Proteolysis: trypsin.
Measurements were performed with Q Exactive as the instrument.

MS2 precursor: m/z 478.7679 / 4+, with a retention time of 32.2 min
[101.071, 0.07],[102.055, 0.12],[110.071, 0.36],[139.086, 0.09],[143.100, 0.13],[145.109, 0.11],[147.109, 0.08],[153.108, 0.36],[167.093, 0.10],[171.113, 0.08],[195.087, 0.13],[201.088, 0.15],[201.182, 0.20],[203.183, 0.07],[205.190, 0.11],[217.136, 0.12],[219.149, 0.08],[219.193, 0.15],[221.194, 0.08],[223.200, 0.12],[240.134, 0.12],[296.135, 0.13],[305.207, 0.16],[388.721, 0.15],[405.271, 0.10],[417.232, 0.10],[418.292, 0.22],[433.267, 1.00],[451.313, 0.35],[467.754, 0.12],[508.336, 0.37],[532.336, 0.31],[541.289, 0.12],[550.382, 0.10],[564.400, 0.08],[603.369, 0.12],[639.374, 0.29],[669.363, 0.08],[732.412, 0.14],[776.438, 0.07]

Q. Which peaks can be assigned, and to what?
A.
m/z 451.31: y1 +K[iTRAQ8plex]
m/z 508.34: y2 +G
m/z 639.37: y3 +M
m/z 776.44: y4 +H
m/z 388.72: y4²⁺
m/z 417.23: y5²⁺ +G
m/z 467.75: y6²⁺ +T
m/z 541.29: y7²⁺ +F
m/z 433.27: b1 +[iTRAQ8plex]-Q
m/z 532.34: b2 +V
m/z 603.37: b3 +A
m/z 732.41: b4 +E
m/z 405.27: a1
m/z 167.09: internal-GH-CO
m/z 171.11: internal-VA
m/z 195.09: internal-GH
m/z 296.14: internal-TGH
m/z 101.07: Imm-Q
m/z 102.06: Imm-E
m/z 110.07: Imm-H
m/z 305.21: intact tag

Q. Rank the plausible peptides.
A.
  [iTRAQ8plex]-QVAEVFTGHMGK[iTRAQ8plex] - very strong